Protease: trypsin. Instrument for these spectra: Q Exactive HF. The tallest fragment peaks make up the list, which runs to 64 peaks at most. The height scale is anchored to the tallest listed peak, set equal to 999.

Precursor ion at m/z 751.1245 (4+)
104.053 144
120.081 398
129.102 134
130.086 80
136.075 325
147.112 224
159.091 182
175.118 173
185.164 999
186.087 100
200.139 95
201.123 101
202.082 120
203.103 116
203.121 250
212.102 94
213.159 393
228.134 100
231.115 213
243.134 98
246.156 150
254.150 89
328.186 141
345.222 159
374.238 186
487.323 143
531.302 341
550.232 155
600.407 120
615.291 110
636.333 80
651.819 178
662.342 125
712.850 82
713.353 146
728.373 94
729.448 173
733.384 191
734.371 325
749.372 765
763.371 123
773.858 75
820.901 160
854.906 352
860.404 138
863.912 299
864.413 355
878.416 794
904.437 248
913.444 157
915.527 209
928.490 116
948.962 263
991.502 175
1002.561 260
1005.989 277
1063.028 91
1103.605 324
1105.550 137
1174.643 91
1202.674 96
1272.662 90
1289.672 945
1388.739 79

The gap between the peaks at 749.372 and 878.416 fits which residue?
Peak-to-peak difference 129.044; matches glutamate (E), residue mass 129.043.

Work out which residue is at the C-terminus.
Arginine (R)

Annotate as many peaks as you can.
  175.118 y1
  246.156 y2
  345.222 y3
  531.302 y4
  662.342 y5
  749.372 y6
  878.416 y7
  991.502 y8
  1105.550 y9
  231.115 b2
  550.232 b5
  712.850 b14^2+
  763.371 b15^2+
  863.912 b18^2+
  913.444 b19^2+
  948.962 b20^2+
  1005.989 b21^2+
  860.404 y7-H2O
  854.906 b18-H2O^2+
  904.437 b19-H2O^2+
  203.121 a2
  185.164 int(LV-CO)
  186.087 int(AN)
  200.139 int(KA)
  201.123 int(VT)
  202.082 int(GGS)
  213.159 int(LV)
  228.134 int(NI)
  243.134 int(IE)
  104.053 imm M
  120.081 imm F
  159.091 imm W
  864.413 b18^2+ isotope

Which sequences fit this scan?
#1 MVGFDPDKAGGHLVTGGSVANIESMWVAR, probability 99%

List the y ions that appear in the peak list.
y1, y2, y3, y4, y5, y6, y7, y8 and y9.

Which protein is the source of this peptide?
Uncharacterized protein LOC116287357 (LOC116287357, A0A6P8H0D8, Actinia tenebrosa), residues 166 to 194.